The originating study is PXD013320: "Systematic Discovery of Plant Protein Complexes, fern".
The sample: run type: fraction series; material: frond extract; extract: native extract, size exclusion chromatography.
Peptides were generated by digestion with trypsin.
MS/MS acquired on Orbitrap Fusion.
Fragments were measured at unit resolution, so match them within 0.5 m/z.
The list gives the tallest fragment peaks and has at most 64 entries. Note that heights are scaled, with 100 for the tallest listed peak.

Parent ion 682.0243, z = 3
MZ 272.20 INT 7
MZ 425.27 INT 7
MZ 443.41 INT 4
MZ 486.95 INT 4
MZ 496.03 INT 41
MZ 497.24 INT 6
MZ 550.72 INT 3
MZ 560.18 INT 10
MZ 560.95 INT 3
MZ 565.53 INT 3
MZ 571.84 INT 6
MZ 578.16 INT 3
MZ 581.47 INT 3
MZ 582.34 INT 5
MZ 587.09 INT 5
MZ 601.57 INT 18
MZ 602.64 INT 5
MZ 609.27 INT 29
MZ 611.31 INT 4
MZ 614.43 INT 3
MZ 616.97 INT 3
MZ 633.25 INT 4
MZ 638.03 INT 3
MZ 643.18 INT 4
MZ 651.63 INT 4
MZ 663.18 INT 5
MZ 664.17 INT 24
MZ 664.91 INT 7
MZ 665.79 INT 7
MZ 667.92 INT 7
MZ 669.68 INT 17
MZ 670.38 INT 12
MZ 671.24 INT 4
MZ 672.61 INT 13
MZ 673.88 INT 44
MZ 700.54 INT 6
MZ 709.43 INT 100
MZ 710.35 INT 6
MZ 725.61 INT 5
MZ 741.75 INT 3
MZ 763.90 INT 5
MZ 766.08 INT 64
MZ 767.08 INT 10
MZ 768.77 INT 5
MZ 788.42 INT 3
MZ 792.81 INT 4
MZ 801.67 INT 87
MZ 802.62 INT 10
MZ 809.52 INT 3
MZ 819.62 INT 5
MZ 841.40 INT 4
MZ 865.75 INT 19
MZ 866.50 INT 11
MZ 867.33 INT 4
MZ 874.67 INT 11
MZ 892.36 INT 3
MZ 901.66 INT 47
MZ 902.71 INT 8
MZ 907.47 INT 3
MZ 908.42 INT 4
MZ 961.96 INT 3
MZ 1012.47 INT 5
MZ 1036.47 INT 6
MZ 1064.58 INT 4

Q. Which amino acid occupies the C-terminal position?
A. R, arginine.

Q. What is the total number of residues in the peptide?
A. 18 residues in total.

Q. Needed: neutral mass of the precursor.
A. 2043.051 Da, the result of (m/z minus 1.00728) times 3.

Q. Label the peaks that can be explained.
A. b4-H2O = 425.27 | y8^2+ = 496.03 | y9^2+ = 560.18 | y16^3+ = 601.57 | b6-H2O = 609.27 | y10^2+ = 616.97 | a7 = 670.38 | y11^2+ = 673.88 | y12^2+ = 709.43 | b14^2+ = 763.90 | y13^2+ = 766.08 | y14^2+ = 801.67 | y15^2+ = 865.75 | y16^2+ = 901.66

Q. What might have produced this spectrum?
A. ELAEALANLESQKEETLR (confident)

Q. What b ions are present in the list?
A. b14.

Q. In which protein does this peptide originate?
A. ATP synthase subunit b', chloroplastic (KP509_17G082700, A0A8T2SXZ4), residues 199 to 216.

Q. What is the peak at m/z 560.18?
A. The peak at m/z 560.18 belongs to y9^2+, i.e. the last 9 residues (ESQKEETLR), charge 2+.